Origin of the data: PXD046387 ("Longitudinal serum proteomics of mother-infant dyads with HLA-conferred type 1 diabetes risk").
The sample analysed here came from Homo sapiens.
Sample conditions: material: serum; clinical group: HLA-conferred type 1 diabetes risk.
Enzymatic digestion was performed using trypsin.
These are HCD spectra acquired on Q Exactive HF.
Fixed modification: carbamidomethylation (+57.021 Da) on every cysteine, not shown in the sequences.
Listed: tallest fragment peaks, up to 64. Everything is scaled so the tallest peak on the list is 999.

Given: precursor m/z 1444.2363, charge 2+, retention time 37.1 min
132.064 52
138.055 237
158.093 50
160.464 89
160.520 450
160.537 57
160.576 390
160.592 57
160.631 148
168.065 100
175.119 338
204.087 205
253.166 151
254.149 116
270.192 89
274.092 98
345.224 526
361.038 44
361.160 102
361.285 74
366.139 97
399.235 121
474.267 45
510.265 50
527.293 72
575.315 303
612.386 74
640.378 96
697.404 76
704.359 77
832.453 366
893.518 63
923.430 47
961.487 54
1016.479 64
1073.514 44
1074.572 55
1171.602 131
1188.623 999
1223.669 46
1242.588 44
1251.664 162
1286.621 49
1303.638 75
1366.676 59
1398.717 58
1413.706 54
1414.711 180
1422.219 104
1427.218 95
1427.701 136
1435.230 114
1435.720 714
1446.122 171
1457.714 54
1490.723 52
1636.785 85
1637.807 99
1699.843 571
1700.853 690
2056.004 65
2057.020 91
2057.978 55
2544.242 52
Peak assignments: y1 = 175.119 | y3 = 345.224 | y4 = 474.267 | y5 = 575.315 | y6 = 704.359 | y7 = 832.453 | y8 = 961.487 | y9 = 1074.572 | y10 = 1188.623 | y11 = 1303.638 | y13 = 1636.785 | b2 = 270.192 | b3 = 399.235 | b4 = 527.293 | b5 = 640.378 | b6 = 697.404 | b8 = 893.518 | b11 = 1251.664 | b14 = 1699.843 | b17 = 2056.004 | y1-NH3 = 158.093 | y10-NH3 = 1171.602 | y11-NH3 = 1286.621 | b2-NH3 = 253.166 | b4-NH3 = 510.265 | a5 = 612.386 | a11 = 1223.669 | parent-H2O(2+) = 1435.230 | parent-NH3(2+) = 1435.720 | GPV internal = 254.149 | b14+i = 1700.853 | b17+i = 2057.020
Putative peptide: LREQLGPVTQEFWDNLEKETEGLR - 99%
PTMs: none
Formula: C127H199N35O42
Monoisotopic mass: 2886.4512 Da
Precursor mass error: +2.4 ppm
Bond coverage: 17 of 23
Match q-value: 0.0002
From protein: Apolipoprotein A-I (APOA1, P02647)
Position in protein: 84-107
Species: Homo sapiens
Observed mass: 2886.458 Da
Order not fixed by the main ion series: L1-R2, P7-V8, T9-E11, F12-W13, G22-L23